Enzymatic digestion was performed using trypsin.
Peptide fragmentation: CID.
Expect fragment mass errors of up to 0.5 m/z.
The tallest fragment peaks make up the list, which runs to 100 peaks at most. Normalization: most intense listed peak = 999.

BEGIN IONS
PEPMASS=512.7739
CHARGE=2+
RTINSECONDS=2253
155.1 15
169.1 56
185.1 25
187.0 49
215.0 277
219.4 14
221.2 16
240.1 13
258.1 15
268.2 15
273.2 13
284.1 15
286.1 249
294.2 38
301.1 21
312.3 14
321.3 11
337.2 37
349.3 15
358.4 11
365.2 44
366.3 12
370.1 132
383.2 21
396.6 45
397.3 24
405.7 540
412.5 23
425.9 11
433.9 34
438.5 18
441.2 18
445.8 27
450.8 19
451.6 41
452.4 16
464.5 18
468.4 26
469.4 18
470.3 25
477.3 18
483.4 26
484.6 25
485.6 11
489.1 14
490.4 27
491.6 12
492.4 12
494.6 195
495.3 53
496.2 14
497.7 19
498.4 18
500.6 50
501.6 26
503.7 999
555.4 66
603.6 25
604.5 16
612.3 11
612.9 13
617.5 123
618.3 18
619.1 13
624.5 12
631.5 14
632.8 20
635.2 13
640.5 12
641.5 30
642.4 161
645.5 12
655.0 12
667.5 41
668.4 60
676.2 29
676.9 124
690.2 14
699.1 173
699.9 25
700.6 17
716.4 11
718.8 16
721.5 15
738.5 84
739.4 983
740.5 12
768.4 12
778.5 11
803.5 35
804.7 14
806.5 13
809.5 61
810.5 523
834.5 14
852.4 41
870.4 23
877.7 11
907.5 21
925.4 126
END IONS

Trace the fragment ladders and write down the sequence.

Charge 2+ and m/z 512.7739 put the neutral mass of the precursor at 1023.533 Da.

We read the y series from the C-terminus, starting from water plus a proton (19.018):
y 397.3: +378.3 = a stretch that the mass alone does not identify
y 555.4: +158.1 = a gap that fits A + S, or G + T (order open)
y 642.4: +87.0 = S
y 739.4: +97.0 = P
y 810.5: +71.1 = A
y 925.4: +114.9 = D
From the end of the y ladder to the whole peptide (MH+): 99.1 = V

In the b series, reading runs from the N-terminus and begins at a proton (1.007):
b2 215.0: +214.0 = a gap that fits D + V, or L/I + T (order open)
b3 286.1: +71.1 = A
b4 383.2: +97.1 = P
b5 470.3: +87.1 = S
b 870.4: +400.1 = a stretch that the mass alone does not identify
MH+ less water exceeds the last b ion by 136.1, corresponding to a stretch that the mass alone does not identify

Across the two ladders, b 870.4 to the complement of y 397.3: 242.2 = a gap that fits E + L/I, or K/Q + N (order open)

That gives VDAPS[158.1][242.2][136.1]; these steps do not settle the rest.

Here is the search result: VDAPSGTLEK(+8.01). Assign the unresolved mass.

- GT: calculated 158.069, observed 158.1
- LE: calculated 242.127, observed 242.2
- K(+8.01): calculated 136.109, observed 136.1
Its calculated mass is 1023.533 Da, and the precursor gives 1023.533.

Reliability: confident
Fragment assignments:
* 187.0 = a2
* 215.0 = b2
* 286.1 = b3
* 365.2 = b4-H2O
* 366.3 = b4-H2O M+1
* 370.1 = y7++
* 383.2 = b4
* 397.3 = y3
* 405.7 = y8++
* 470.3 = b5
* 503.7 = prec-H2O++
* 555.4 = y5
* 642.4 = y6
* 739.4 = y7
* 740.5 = y7 M+1
* 810.5 = y8
* 852.4 = b9-H2O
* 870.4 = b9
* 907.5 = y9-H2O
* 925.4 = y9